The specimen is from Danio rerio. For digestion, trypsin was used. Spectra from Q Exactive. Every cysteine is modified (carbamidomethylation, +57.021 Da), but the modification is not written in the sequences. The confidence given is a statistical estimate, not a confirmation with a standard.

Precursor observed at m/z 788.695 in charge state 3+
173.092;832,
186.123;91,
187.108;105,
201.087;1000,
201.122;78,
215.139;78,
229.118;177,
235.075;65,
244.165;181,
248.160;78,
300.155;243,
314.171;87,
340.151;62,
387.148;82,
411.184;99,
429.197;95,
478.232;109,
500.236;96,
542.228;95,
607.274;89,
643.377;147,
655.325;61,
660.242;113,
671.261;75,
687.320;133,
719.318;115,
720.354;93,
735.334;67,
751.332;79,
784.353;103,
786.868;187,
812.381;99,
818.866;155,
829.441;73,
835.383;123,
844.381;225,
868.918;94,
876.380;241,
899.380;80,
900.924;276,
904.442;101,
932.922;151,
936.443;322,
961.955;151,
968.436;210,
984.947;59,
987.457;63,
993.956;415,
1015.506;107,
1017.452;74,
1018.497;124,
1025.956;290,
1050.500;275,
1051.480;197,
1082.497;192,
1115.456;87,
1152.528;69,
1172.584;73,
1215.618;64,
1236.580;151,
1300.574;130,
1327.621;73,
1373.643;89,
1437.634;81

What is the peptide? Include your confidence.
AELDALDAQHGKTDDIEM[+15.9949]M[+15.9949]TK
ID confidence: 0.99

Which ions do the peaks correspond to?
b2 201.087; a2 173.092; y18-CH4SO²⁺ 993.956; y17-CH4SO²⁺ 936.443; y18²⁺ 1025.956; y16-CH4SO²⁺ 900.924; y19-CH4SO²⁺ 1050.500; LDA internal 300.155; y15²⁺ 876.380; y15-CH4SO²⁺ 844.381; y17²⁺ 968.436; y19²⁺ 1082.497; y14-CH4SO²⁺ 786.868; LD internal 229.118; y14²⁺ 818.866; y11-CH4SO 1236.580; y16²⁺ 932.922; y12-CH4SO²⁺ 687.320; y11 1300.574; y7-CH4SO 835.383; y12²⁺ 719.318; y4-CH4SO 478.232; y6 784.353; b4-H2O 411.184; b5 500.236; b4 429.197; y4 542.228; y6-CH4SO 720.354; GK internal 186.123; y5-CH4SO 607.274; b3 314.171; y9 1115.456; y12 1437.634; y7 899.380; y2 248.160; LD-CO internal 201.122